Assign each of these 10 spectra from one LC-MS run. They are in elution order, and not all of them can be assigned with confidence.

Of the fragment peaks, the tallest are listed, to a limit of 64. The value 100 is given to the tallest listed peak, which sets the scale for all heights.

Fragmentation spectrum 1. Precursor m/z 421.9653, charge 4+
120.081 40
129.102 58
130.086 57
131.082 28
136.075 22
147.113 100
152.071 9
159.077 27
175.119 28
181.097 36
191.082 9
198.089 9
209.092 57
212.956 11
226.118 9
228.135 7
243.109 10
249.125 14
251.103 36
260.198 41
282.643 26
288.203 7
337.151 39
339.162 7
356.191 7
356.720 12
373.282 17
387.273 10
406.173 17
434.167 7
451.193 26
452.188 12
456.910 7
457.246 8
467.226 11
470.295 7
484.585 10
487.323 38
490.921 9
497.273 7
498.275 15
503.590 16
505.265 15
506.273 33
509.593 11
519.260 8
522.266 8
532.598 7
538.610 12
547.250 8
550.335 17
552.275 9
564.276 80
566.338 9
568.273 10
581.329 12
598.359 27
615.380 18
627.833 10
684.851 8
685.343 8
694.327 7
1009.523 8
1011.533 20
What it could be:
- ASGTNDKP[+15.9949]GGPHYVLR 0.60
- ASGTNDKPGGPH[+15.9949]YVLR 0.05
The doubt is over which residue is modified.
Labelled peaks (first sequence):
- 131.082: a(2)
- 136.075: imm Y
- 159.077: b(2)
- 175.119: y(1)
- 198.089: b(3)-18
- 288.203: y(2)
- 387.273: y(3)
- 456.910: y(12)^3+
- 457.246: y(12)^3+ isotope
- 506.273: y(9)^2+
- 509.593: y(14)^3+
- 538.610: y(15)^3+
- 550.335: y(4)
- 627.833: y(11)^2+
- 684.851: y(12)^2+
- 1011.533: y(9)

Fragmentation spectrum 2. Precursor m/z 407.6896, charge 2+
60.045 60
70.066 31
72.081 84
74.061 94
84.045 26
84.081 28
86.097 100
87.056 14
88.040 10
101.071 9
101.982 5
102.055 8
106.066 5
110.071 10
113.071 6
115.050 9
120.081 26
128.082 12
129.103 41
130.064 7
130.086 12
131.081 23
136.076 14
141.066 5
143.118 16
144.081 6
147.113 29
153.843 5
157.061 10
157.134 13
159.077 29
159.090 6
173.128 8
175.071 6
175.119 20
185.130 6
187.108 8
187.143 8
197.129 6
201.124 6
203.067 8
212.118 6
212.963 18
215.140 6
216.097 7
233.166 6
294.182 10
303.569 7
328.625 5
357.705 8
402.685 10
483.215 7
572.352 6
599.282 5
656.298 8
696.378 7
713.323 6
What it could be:
- TGGSW[+31.9898]FK 0.75
Labelled peaks:
- 60.045: imm S
- 74.061: a(1)
- 84.081: imm K-17
- 120.081: imm F
- 129.103: y(1)-18
- 130.086: y(1)-17
- 131.081: a(2)
- 141.066: b(2)-18
- 147.113: y(1)
- 159.077: b(2)
- 159.090: imm W
- 216.097: b(3)
- 294.182: y(2)
- 599.282: y(4)
- 656.298: y(5)
- 713.323: y(6)

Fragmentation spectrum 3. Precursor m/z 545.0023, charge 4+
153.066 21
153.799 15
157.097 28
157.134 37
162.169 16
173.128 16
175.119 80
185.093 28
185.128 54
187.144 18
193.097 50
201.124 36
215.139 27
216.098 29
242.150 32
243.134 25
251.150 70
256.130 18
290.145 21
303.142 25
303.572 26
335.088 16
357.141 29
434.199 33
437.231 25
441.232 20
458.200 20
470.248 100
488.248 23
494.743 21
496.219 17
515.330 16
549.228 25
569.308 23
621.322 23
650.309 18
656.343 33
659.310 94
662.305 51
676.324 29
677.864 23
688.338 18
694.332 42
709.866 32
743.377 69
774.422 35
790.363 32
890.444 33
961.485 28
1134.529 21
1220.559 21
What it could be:
- LHWSTSM[+15.9949]PSGDAFSSVGTHR as its M+1 isotope 0.98
Bond coverage: 11 of 19 | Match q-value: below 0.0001 | Source protein: Ceramide transfer protein (CERT1, Q9GKI7)
Labelled peaks:
- 175.119: y(1)
- 251.150: b(2)
- 357.141: int. PSGD
- 437.231: b(3)
- 470.248: y(4)
- 569.308: y(5)
- 650.309: y(13)-18^2+
- 656.343: y(6)
- 659.310: y(13)^2+
- 694.332: b(6)-18
- 743.377: y(7)
- 890.444: y(8)
- 961.485: y(9)
- 1220.559: y(12)

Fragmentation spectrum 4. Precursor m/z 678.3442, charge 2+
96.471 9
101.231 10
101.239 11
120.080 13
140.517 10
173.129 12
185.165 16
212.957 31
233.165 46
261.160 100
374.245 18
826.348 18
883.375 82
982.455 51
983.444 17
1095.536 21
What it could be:
- LFIVGSN[+0.9840]SSSSTR 0.75
Labelled peaks:
- 120.080: imm F
- 233.165: a(2)
- 261.160: b(2)
- 374.245: b(3)
- 826.348: y(8)
- 883.375: y(9)
- 982.455: y(10)
- 1095.536: y(11)

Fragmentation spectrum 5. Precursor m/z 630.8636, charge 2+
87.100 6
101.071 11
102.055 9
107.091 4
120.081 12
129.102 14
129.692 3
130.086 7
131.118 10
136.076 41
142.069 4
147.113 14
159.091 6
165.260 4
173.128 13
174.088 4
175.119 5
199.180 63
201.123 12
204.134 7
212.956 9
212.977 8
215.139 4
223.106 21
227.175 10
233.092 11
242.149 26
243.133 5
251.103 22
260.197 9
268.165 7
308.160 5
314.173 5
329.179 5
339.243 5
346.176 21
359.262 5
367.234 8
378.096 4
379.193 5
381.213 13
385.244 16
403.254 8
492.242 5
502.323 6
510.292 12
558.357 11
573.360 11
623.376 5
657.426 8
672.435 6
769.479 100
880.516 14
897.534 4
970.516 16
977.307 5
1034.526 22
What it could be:
- YSLQPVAVE[+14.0157]LK 0.90
Bond coverage: 9 of 10 | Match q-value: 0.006
Labelled peaks:
- 101.071: imm Q
- 129.102: y(1)-18
- 130.086: y(1)-17
- 136.076: imm Y
- 147.113: y(1)
- 173.128: int. SL-28
- 201.123: int. SL
- 215.139: int. VE[+14.0157]-28
- 223.106: a(2)
- 233.092: b(2)-18
- 242.149: int. LQ
- 243.133: int. VE[+14.0157]
- 251.103: b(2)
- 260.197: y(2)
- 268.165: int. PVA
- 314.173: int. AVE[+14.0157]
- 329.179: int. SLQ
- 346.176: b(3)-18
- 367.234: int. PVAV
- 385.244: y(7)^2+
- 403.254: y(3)
- 492.242: b(4)
- 502.323: y(4)
- 510.292: int. PVAVE[+14.0157]
- 573.360: y(5)
- 623.376: int. PVAVE[+14.0157]L
- 672.435: y(6)
- 769.479: y(7)
- 880.516: y(8)-17
- 897.534: y(8)

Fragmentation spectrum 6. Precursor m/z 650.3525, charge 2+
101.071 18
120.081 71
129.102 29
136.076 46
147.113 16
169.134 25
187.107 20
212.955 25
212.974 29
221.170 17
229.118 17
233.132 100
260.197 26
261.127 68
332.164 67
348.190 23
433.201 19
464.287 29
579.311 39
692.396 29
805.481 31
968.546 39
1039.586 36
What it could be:
- M[+15.9949]LAYLIN[+0.9840]GFIK 0.99
Bond coverage: 8 of 10 | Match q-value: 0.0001 | Source protein: VPS35 endosomal protein-sorting factor-like (VPS35L, A0ABI0NJF3)
Labelled peaks:
- 120.081: imm F
- 129.102: y(1)-18
- 136.076: imm Y
- 147.113: y(1)
- 229.118: int. IN[+0.9840]
- 233.132: a(2)
- 260.197: y(2)
- 261.127: b(2)
- 332.164: b(3)
- 348.190: int. LAY
- 464.287: y(4)
- 579.311: y(5)
- 692.396: y(6)
- 805.481: y(7)
- 968.546: y(8)
- 1039.586: y(9)

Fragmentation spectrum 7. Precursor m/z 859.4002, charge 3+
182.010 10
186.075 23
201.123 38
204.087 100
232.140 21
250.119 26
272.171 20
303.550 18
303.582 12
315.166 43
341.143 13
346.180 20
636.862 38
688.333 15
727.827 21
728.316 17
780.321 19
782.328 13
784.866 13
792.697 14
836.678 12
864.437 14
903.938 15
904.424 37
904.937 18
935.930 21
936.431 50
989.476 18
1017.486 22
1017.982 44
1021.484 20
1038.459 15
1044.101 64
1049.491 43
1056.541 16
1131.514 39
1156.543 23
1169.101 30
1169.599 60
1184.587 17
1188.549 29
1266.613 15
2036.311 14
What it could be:
- SLNYGGIGM[+15.9949]VIGHEITHGFDDN[+0.9840]GR 0.35
Labelled peaks:
- 201.123: b(2)
- 232.140: y(2)
- 315.166: b(3)
- 688.333: b(7)-17
- 728.316: y(13)^2+
- 784.866: y(14)^2+
- 792.697: y(22)^3+
- 904.424: y(17)-64^2+
- 936.431: y(17)^2+
- 989.476: y(19)-64^2+
- 1021.484: y(19)^2+
- 1049.491: b(20)-17^2+
- 1131.514: y(21)^2+
- 1156.543: y(22)-64^2+
- 1188.549: y(22)^2+

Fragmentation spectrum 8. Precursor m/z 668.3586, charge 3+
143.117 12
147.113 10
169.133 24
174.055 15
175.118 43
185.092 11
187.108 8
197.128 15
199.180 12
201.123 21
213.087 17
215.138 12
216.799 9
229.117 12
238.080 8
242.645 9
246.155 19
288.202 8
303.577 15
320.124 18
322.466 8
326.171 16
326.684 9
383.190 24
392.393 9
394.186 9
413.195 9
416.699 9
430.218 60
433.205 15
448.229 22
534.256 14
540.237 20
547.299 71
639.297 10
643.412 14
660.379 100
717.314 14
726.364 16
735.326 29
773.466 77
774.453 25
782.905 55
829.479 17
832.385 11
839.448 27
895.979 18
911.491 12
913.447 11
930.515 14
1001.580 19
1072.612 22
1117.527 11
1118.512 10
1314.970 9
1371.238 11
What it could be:
- DPLLLEEQLTADEILIR, carrying a sodium ion in place of a proton (+21.982 Da) at an undetermined site 0.90
Source protein: Glutaryl-CoA dehydrogenase, mitochondrial (GCDH, Q2KHZ9)
Labelled peaks:
- 175.118: y(1)
- 185.092: a(2)
- 213.087: b(2)
- 288.202: y(2)
- 326.171: b(3)
- 643.412: y(5)
- 726.364: y(12)^2+
- 782.905: y(13)^2+
- 829.479: y(7)
- 839.448: y(14)^2+
- 930.515: y(8)

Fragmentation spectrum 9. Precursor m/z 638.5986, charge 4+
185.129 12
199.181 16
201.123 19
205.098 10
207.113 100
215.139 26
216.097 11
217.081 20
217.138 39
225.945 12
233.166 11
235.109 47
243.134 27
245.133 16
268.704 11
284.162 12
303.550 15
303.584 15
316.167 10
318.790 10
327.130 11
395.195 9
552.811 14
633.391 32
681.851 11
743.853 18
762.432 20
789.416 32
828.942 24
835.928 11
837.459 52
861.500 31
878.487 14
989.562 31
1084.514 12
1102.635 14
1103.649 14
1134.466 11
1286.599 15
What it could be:
- SFLESLTVNTENLLQVETTGKVK as its M+1 isotope 0.90
Bond coverage: 7 of 22 | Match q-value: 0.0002 | Source protein: Phenazine biosynthesis-like domain-containing protein (PBLD, Q2HJF4)
Labelled peaks:
- 201.123: int. SL
- 207.113: a(2)
- 215.139: int. LT
- 216.097: int. NT
- 217.081: int. ES
- 235.109: b(2)
- 243.134: int. LE
- 633.391: y(6)
- 762.432: y(7)
- 828.942: y(15)-17^2+
- 837.459: y(15)^2+
- 861.500: y(8)
- 878.487: y(16)-17^2+
- 989.562: y(9)
- 1102.635: y(10)

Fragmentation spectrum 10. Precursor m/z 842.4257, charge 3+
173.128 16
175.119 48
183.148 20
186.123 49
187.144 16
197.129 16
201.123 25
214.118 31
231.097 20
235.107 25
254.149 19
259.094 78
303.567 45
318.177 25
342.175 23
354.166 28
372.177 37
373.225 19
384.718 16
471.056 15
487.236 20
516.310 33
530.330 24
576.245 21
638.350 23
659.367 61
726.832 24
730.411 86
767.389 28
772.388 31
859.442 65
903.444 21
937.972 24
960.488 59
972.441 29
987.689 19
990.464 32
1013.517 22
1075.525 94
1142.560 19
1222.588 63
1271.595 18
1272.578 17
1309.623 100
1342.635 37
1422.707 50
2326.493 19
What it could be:
- EEIFGPVMSILSFDTEAEVLE[+14.0157]R 0.85
Bond coverage: 15 of 21 | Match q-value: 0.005 | Source protein: 4-trimethylaminobutyraldehyde dehydrogenase (ALDH9A1, Q2KJH9)
Labelled peaks:
- 173.128: int. SI-28
- 175.119: y(1)
- 197.129: int. PV
- 201.123: int. SI
- 231.097: a(2)
- 235.107: int. SF
- 254.149: int. GPV
- 259.094: b(2)
- 318.177: y(2)
- 354.166: b(3)-18
- 372.177: b(3)
- 530.330: y(4)
- 659.367: y(5)
- 730.411: y(6)
- 772.388: b(7)
- 859.442: y(7)
- 960.488: y(8)
- 972.441: b(9)-18
- 990.464: b(9)
- 1075.525: y(9)
- 1222.588: y(10)
- 1309.623: y(11)
- 1422.707: y(12)

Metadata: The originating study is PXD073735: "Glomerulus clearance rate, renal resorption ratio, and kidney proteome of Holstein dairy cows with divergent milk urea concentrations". The material is from Bos taurus. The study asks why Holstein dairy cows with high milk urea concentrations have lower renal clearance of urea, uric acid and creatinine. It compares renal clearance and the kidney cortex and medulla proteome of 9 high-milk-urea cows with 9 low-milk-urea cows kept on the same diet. Experimental condition: strain: German Holstein; material: kidney cortex and medulla; medium: total mixed ration, 15% crude protein. Protease for the digest: trypsin. Instrument: Q Exactive HF.